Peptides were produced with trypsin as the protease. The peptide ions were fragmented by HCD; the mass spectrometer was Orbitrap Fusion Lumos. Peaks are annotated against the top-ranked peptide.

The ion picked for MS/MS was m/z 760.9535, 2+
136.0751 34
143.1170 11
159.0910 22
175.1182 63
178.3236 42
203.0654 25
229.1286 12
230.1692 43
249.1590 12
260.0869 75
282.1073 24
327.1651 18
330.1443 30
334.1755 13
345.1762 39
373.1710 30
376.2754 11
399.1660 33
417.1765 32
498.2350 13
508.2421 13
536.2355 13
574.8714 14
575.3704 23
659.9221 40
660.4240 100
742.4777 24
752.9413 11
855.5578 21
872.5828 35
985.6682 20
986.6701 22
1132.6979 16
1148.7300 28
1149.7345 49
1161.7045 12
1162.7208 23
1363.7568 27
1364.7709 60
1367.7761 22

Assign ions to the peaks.
- 175.1182: y1 +R
- 872.5828: y5
- 985.6682: y6 +I
- 1148.7300: y7 +Y
- 574.8714: y7^2
- 659.9221: y9^2 +GI
- 203.0654: b2 +SD
- 260.0869: b3 +G
- 373.1710: b4 +I
- 536.2355: b5 +Y
- 742.4777: y4-NH3
- 855.5578: y5-NH3
- 345.1762: a4
- 508.2421: a5
- 334.1755: internal GIY
- 136.0751: Y immonium
- 230.1692: whole tag
- 986.6701: y6 13C

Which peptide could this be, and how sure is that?
SDGIYIINLK[TMT6plex]R
Certainty: 99%

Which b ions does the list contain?
b2, b3, b4 and b5.